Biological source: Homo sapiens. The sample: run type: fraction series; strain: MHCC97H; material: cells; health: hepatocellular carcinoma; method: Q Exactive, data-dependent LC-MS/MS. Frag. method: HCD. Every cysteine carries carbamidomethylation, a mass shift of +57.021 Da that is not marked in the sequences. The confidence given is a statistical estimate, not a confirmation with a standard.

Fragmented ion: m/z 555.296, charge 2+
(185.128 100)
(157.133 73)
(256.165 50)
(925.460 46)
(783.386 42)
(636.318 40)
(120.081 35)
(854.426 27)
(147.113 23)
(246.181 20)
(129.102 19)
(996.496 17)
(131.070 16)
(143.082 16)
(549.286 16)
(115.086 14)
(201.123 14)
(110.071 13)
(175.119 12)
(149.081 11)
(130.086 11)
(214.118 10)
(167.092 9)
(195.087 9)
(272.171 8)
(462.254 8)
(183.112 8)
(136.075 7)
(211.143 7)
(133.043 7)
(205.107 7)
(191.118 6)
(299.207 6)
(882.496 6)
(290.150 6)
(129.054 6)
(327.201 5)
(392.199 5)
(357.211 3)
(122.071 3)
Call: LAAAFSSSEVK
Certainty: 99%
Formula: C49H80N12O17 | From protein: Centromere/kinetochore protein zw10 homolog (ZW10, O43264) | Protein positions: 748-758 | Species: Homo sapiens | Precursor neutral mass: 1108.577 Da | Residues whose order the peaks leave open: S8-E9
Fragment assignments:
(185.128 100) (b2)
(157.133 73) (a2)
(256.165 50) (b3)
(925.460 46) (y9)
(783.386 42) (y7)
(636.318 40) (y6)
(120.081 35) (immonium F)
(854.426 27) (y8)
(147.113 23) (y1)
(246.181 20) (y2)
(129.102 19) (y1-H2O)
(996.496 17) (y10)
(131.070 16) (?)
(143.082 16) (int(AA))
(549.286 16) (y5)
(115.086 14) (int(AA-CO))
(201.123 14) (?)
(110.071 13) (?)
(175.119 12) (?)
(149.081 11) (?)
(130.086 11) (y1-NH3)
(214.118 10) (int(AAA))
(167.092 9) (?)
(195.087 9) (?)
(272.171 8) (?)
(462.254 8) (y4)
(183.112 8) (?)
(136.075 7) (?)
(211.143 7) (?)
(133.043 7) (?)
(205.107 7) (?)
(191.118 6) (?)
(299.207 6) (a4)
(882.496 6) (?)
(290.150 6) (int(AAF))
(129.054 6) (?)
(327.201 5) (b4)
(392.199 5) (y7++)
(357.211 3) (y3-H2O)
(122.071 3) (?)